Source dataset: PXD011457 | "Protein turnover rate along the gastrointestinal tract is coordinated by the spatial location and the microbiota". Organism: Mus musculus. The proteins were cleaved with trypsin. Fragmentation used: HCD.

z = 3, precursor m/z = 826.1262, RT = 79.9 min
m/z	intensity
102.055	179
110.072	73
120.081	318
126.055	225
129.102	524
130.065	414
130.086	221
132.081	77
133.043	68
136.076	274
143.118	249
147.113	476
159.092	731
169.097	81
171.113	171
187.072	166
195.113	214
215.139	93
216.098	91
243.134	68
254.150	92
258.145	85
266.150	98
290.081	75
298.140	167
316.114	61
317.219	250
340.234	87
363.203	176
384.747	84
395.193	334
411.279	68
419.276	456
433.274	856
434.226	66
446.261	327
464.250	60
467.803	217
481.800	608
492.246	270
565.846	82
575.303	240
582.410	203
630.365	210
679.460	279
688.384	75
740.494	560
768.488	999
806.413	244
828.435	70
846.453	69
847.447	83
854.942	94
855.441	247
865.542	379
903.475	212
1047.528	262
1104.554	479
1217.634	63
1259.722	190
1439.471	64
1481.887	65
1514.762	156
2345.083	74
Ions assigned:
y1+: 147.113
y3+: 317.219
y4+: 446.261
y5+: 575.303
y6+: 688.384
y8+: 846.453
y9+: 903.475
y11+: 1047.528
y12+: 1104.554
y13+: 1217.634
y16+: 1514.762
y17++: 806.413
y18++: 854.942
b5+: 582.410
b6+: 768.488
b6++: 384.747
b7+: 865.542
b7++: 433.274
b8++: 481.800
b10++: 565.846
b11+: 1259.722
b11++: 630.365
y1-H2O+: 129.102
y1-NH3+: 130.086
a6+: 740.494
int(LG-CO): 143.118
int(PA): 169.097
int(LG): 171.113
int(EG): 187.072
int(PP): 195.113
int(EL-CO): 215.139
int(GSA): 216.098
int(EL): 243.134
int(PPA): 266.150
int(PAE): 298.140
int(EEG): 316.114
int(PPPA): 363.203
int(PPAE): 395.193
int(PPPAE): 492.246
imm E: 102.055
imm W: 159.092
Best match: KLRIAWPPPAELGGSGSALEEGIK, almost certain, 99%
Chemical formula: C112H182N30O33
Calculated mass: 2475.3486 Da
Matched intensity: 76%
Backbone bonds with an ion: 15 of 23
Protein's organism: Mus musculus
Neutral mass: 2475.357 Da
Order not fixed by the main ion series: K1-A5, P9-A10, G14-S15, S17-A18, G22-I23